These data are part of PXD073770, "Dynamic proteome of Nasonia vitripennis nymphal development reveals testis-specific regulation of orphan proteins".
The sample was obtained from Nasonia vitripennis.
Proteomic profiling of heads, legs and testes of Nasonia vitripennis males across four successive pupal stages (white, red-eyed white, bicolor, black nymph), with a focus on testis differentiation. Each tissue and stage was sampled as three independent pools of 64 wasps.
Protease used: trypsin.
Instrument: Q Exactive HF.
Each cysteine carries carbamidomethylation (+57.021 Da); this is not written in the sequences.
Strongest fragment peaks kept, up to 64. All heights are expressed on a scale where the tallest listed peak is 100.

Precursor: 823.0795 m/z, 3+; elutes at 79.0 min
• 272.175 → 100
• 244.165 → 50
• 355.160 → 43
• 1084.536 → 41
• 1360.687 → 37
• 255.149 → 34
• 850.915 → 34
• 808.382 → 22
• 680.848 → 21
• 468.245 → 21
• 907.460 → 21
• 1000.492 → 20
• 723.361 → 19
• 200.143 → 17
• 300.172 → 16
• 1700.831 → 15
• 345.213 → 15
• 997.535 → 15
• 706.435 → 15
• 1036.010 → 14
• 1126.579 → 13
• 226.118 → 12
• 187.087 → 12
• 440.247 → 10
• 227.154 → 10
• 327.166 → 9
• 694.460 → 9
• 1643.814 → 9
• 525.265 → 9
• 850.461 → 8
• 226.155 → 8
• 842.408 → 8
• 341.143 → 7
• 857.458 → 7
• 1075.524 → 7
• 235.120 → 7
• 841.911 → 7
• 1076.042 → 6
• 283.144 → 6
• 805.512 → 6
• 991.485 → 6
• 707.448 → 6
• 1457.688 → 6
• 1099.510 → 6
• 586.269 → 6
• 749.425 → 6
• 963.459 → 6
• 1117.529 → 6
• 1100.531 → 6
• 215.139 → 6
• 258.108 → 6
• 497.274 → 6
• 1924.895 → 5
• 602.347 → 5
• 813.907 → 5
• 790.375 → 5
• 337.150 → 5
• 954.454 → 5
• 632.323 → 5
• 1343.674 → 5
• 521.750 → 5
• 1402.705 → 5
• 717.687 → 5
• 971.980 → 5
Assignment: WIPAGEIGPGEPHEFTFSGLTPK (prob. 0.99)
Precursor error: -2.1 ppm
Share of listed intensity explained: 72%
Cleavages seen: 16 of 22
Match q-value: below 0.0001
Observed mass: 2466.217 Da
Interpreted peaks:
y(2)	244.165
y(3)	345.213
y(6)	602.347
y(7)	749.425
y(8)	850.461
y(9)	997.535
y(10)	1126.579
y(11)++	632.323
y(12)	1360.687
y(12)++	680.848
y(15)	1643.814
y(16)	1700.831
y(16)++	850.915
y(17)++	907.460
y(18)++	971.980
y(19)++	1000.492
y(20)++	1036.010
y(21)++	1084.536
y(21)+++	723.361
b(2)	300.172
y(2)-H2O	226.155
y(12)-NH3	1343.674
y(16)-H2O++	841.911
y(16)-NH3++	842.408
y(18)-NH3++	963.459
y(19)-H2O++	991.485
y(21)-H2O++	1075.524
a(2)	272.175
internal-LT	215.139
internal-PAG	226.118
internal-PH	235.120
internal-AGE	258.108
internal-GPGE	341.143
internal-PAGE	355.160
internal-PAGEI	468.245
internal-PAGEIG	525.265